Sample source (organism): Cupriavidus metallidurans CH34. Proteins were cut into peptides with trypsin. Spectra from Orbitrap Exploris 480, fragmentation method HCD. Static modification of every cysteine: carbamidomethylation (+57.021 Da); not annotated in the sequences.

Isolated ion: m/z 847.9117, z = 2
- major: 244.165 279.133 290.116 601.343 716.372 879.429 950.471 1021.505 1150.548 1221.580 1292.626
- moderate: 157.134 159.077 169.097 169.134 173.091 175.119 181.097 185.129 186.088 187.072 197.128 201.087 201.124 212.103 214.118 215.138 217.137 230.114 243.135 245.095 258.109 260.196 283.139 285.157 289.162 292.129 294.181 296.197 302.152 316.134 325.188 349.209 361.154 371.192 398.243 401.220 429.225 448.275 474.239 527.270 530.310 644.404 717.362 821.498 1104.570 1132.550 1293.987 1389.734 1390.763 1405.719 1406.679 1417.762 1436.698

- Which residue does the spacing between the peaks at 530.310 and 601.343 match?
  Delta = 71.033; match: alanine (A) (residue mass 71.037).

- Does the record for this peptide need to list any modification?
  None.

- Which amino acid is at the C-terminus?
  Arginine, i.e. R.

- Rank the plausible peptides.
  TGMLAAEAAYDALQGGR [0.99]

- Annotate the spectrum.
  1221.580 [y12] | 1021.505 [y10] | 950.471 [y9] | 1150.548 [y11] | 1292.626 [y13] | 601.343 [y6] | 290.116 [b3] | 879.429 [y8] | 716.372 [y7] | 159.077 [b2] | 175.119 [y1] | 289.162 [y3] | 1132.550 [y11-18] | 302.152 [GML internal] | 1405.719 [y14] | 185.129 [LA internal] | 474.239 [b5] | 201.087 [AE internal] | 187.072 [DA internal] | 186.088 [QG internal] | 1406.679 [b14] | 157.134 [LA-28 internal] | 527.270 [b6-18] | 173.091 [AE-28 internal] | 530.310 [y5]

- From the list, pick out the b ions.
  b2, b3, b5 and b14.